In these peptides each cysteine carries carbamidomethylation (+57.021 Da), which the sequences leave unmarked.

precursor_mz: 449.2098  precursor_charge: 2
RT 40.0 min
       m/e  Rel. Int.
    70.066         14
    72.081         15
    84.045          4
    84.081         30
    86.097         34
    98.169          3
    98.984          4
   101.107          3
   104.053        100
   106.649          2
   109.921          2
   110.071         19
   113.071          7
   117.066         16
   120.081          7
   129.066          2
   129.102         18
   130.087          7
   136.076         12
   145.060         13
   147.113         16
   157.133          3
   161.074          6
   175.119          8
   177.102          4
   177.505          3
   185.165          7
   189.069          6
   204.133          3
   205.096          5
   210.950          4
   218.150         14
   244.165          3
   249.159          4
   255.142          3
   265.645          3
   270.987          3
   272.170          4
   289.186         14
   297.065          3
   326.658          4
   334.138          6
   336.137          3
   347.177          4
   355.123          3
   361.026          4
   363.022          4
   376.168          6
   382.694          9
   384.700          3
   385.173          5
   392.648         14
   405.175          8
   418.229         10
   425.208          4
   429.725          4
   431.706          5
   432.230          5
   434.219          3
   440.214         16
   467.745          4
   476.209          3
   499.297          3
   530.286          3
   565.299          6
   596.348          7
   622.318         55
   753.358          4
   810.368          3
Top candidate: SGMGFEAAK (99%)
Monoisotopic mass: 896.4062 Da | Precursor mass error: -1.3 ppm | Share of listed intensity explained: 56% | Backbone bonds with an ion: 7 of 8 | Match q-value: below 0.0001 | Protein match: Metal-dependent hydrolase (BATR1942_01415, A0ABM5LTS1) | Protein positions: 13-21 | Species: Bacillus atrophaeus | Observed mass: 896.405 Da | Residues the ladder does not order: S1-G2
Peak assignments: 84.045 is immonium E-H2O; 84.081 is immonium K-NH3; 101.107 is immonium K; 104.053 is immonium M; 117.066 is a2; 120.081 is immonium F; 129.102 is y1-H2O; 130.087 is y1-NH3; 145.060 is b2; 147.113 is y1; 161.074 is int. GM-CO; 177.102 is int. GF-CO; 189.069 is int. GM; 205.096 is int. GF; 218.150 is y2; 289.186 is y3; 334.138 is int. GFE; 336.137 is int. MGF; 405.175 is int. GFEA; 418.229 is y4; 565.299 is y5; 622.318 is y6; 753.358 is y7

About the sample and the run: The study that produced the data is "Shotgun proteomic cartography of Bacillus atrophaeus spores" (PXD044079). Organism(s): Bacillus atrophaeus ATCC 9372. Protease: trypsin. MS instrument: Q Exactive HF.